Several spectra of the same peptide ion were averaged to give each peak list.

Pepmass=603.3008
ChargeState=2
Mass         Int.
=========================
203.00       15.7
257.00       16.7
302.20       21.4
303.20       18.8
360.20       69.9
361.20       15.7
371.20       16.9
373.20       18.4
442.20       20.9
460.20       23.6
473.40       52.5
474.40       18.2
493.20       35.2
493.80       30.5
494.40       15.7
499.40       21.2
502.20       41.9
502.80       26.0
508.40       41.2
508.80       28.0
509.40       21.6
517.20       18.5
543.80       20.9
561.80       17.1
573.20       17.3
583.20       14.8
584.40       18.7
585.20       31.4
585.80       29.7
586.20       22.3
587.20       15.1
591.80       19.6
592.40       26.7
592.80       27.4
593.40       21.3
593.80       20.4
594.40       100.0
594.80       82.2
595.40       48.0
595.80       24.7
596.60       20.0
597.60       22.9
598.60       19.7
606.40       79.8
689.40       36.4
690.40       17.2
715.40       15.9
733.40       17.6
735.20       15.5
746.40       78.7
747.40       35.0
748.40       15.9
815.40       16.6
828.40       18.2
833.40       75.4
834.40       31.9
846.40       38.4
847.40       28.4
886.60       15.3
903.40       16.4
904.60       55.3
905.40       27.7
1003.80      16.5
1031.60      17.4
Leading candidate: AMVASGSELGQR, secure, 99%
Chemical formula: C48H84N16O18S; Calculated monoisotopic mass: 1204.5870 Da; Intensity explained: 50%; From protein: Adenylate kinase 2, mitochondrial (ak2, Q1L8L9); Protein positions: 54-65; Taxon: Danio rerio
What each peak is: b(2) 203.00 | b(3) 302.20 | y(2) 303.20 | y(3) 360.20 | y(3) iso1 361.20 | b(4) 373.20 | b(5)-18 442.20 | b(5) 460.20 | y(4) 473.40 | y(4) iso1 474.40 | y(10)^2+ 502.20 | b(6) 517.20 | p-18^2+ 594.40 | y(6) 689.40 | y(6) iso1 690.40 | b(8)-18 715.40 | b(8) 733.40 | y(7) 746.40 | y(7) iso1 747.40 | y(8)-18 815.40 | b(9)-18 828.40 | y(8) 833.40 | y(8) iso1 834.40 | b(9) 846.40 | b(10) 903.40 | y(9) 904.60 | y(9) iso1 905.40 | b(11) 1031.60

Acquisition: Origin (species): Danio rerio. These are CID spectra. The fragment scans are low resolution (about ±0.5 m/z).